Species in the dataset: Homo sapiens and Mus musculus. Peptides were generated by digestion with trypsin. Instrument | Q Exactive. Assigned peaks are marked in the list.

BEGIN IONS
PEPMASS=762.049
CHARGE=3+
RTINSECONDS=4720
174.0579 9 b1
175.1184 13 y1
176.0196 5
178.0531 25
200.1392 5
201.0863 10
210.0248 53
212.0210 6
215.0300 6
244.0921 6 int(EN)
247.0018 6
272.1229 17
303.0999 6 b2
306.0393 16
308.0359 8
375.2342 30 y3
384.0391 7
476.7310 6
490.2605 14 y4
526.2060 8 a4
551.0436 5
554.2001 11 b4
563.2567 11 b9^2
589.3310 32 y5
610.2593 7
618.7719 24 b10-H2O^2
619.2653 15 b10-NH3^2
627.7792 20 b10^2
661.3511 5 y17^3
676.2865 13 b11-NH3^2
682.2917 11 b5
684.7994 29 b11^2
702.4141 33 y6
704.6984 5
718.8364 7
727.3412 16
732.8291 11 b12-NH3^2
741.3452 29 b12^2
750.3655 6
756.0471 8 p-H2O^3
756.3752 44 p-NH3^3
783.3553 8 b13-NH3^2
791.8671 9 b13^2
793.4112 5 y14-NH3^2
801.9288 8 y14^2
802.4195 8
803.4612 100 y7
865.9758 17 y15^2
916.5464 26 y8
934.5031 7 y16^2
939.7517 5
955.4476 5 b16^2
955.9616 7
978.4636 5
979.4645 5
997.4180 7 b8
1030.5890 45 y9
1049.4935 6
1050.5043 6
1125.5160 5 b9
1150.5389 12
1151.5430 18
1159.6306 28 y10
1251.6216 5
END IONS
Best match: [+42.0106]-MENHKSNNKENITIVDISR (high)
Modified residues: acetylation on the N-terminus
Formula: C94H158N30O34S
Protein: Transmembrane protein 126A (TMEM126A, Q9H061)
Position in protein: 1-19
Order not fixed by the main ion series: S6-N8, I17-S18